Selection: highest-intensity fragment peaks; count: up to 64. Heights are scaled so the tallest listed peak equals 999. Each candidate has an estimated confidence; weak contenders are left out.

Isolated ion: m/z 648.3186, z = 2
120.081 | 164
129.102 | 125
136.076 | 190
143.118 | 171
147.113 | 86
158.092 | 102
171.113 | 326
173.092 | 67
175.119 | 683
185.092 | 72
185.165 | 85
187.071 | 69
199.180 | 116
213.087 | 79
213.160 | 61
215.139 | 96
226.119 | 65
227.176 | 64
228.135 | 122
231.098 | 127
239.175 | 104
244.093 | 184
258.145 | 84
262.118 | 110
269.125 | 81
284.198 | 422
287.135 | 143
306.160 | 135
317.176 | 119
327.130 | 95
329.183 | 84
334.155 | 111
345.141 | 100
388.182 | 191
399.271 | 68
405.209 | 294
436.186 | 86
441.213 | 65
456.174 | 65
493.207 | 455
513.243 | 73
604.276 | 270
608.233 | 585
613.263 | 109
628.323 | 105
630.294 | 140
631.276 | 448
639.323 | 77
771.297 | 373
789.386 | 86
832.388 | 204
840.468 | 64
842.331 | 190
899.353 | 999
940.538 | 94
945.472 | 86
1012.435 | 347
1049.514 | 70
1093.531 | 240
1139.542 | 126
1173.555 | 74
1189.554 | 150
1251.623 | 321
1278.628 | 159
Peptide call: GLLLGAYN(+0.98)GC(+57.02)EK - 99%
Molecular formula: C56H90N14O19S | Monoisotopic mass: 1294.6227 Da | Precursor error: -0.1 ppm | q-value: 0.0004 | From protein: Cytosol aminopeptidase (g.14109, A0A1B6FE83) | Residues whose order the peaks leave open: G1-L2, C10-E11
Assignments: y1 147.113 | y3 436.186 | y4 493.207 | y5 608.233 | y6 771.297 | y7 842.331 | y8 899.353 | y9 1012.435 | b2 171.113 | b3 284.198 | y1-H2O 129.102 | y2-H2O 258.145 | a2 143.118 | p-H2O^2 639.323 | immonium Y 136.076

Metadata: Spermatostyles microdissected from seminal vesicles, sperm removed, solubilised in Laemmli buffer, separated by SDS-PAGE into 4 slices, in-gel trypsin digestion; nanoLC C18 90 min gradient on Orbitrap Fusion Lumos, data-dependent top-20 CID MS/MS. Conditions of this sample: organism: Cuerna striata; material: spermatostyles (pooled from several males); extract: SDS-PAGE gel slice, in-gel tryptic digest; fraction: gel slice 3. The proteins were cleaved with trypsin. These spectra were measured on Orbitrap Fusion Lumos.